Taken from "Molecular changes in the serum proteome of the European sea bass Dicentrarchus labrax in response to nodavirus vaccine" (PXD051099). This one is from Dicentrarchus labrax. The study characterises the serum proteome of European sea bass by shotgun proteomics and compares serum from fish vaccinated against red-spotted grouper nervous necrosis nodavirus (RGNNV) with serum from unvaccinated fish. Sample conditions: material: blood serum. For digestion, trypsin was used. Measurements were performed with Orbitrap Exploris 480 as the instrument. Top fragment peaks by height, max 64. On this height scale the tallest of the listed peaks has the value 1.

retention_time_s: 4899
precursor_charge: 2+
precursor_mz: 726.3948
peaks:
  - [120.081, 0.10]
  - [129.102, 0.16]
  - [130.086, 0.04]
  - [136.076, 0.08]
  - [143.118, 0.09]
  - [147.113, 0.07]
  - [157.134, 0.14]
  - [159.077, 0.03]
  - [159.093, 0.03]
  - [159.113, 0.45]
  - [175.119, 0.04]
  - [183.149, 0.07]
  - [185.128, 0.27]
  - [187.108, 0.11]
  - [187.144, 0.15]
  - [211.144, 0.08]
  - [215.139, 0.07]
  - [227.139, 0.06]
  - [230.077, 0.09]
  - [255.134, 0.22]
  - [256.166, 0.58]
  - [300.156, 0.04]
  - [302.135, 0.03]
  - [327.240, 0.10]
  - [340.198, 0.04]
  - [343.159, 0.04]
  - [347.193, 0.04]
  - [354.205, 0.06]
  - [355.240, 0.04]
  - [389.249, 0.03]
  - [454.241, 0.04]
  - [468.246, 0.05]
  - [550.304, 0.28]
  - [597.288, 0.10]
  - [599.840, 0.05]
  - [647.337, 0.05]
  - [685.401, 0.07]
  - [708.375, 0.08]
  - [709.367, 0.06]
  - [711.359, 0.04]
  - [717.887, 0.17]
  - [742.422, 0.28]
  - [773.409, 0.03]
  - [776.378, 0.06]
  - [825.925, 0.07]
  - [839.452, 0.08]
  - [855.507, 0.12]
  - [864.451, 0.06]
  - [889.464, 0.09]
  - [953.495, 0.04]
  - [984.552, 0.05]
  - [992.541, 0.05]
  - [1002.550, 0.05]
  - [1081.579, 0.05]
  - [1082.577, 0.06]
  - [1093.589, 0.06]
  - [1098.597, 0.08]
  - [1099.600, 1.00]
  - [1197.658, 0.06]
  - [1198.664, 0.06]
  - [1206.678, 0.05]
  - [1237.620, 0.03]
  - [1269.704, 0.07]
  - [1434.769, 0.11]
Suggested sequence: (+26)-IDVNEIGPQALTR
Match confidence: 0.85
Precursor mass error: -2.0 ppm
Explained intensity: 23%
Cleavages seen: 9 of 12
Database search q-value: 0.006
Residues whose order the peaks leave open: I1-D2, Q9-A10, L11-T12
Explained peaks:
175.119,y1
227.139,a2
255.134,b2
300.156,int(EIG)
343.159,int(VNE)
354.205,b3
389.249,y3
468.246,b4
597.288,b5
685.401,y6
717.887,prec-NH3 2+
742.422,y7
855.507,y8
864.451,b8
984.552,y9
1098.597,y10
1197.658,y11
1198.664,y11 isotope